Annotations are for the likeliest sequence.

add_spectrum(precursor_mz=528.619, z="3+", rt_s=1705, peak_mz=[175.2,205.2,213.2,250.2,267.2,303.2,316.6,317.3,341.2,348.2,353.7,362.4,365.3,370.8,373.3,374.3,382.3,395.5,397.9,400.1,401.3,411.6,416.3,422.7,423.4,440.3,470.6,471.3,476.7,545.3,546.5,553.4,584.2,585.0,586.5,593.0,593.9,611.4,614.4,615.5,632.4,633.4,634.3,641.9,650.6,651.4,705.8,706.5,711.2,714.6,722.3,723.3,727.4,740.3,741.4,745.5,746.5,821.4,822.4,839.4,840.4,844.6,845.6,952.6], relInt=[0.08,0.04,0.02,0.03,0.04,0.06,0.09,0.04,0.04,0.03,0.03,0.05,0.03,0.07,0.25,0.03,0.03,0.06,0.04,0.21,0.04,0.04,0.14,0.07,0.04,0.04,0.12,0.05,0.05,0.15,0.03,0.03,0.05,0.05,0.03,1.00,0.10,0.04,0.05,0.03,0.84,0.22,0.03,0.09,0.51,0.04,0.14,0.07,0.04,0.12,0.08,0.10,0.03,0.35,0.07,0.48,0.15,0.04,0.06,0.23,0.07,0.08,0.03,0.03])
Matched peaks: y10^2+ (593.0), y5 (632.4), y11^2+ (650.6), y6 (745.5), b6 (740.3), y6^2+ (373.3), b7 (839.4), y5 isotope (633.4), b3 (400.1), y6 isotope (746.5), y4 (545.3), y3 (416.3), y12^2+ (714.6), b12^3+ or y12-H2O^3+ (470.6), b6-NH3 (723.3), y5^2+ (316.6), y7 (844.6), y1 (175.2), b6-H2O (722.3), b6 isotope (741.4), b6^2+ (370.8), b7 isotope (840.4), y2 (303.2), y5-H2O (614.4), b2-H2O (267.2), b7-H2O (821.4), b5 (611.4), b3 isotope (401.3), b3-H2O (382.3), y7 isotope (845.6), y4 isotope (546.5), b8 (952.6)
Putative peptide: [Formyl]-KQDPNEVISEIKR, 0.90
Elemental formula: C67H114N20O24 | Theoretical neutral mass: 1582.8315 Da | Explained intensity: 79% | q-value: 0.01 | Measured neutral mass: 1582.835 Da | Order not fixed by the main ion series: P4-N5

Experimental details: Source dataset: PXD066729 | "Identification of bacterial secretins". Experimental condition: organism: Myxococcus xanthus; strain: DK1622; material: cell envelope. Proteolysis was carried out with trypsin. MS/MS on LTQ Orbitrap Elite, fragmentation by CID. Expect fragment mass errors of up to 0.5 m/z.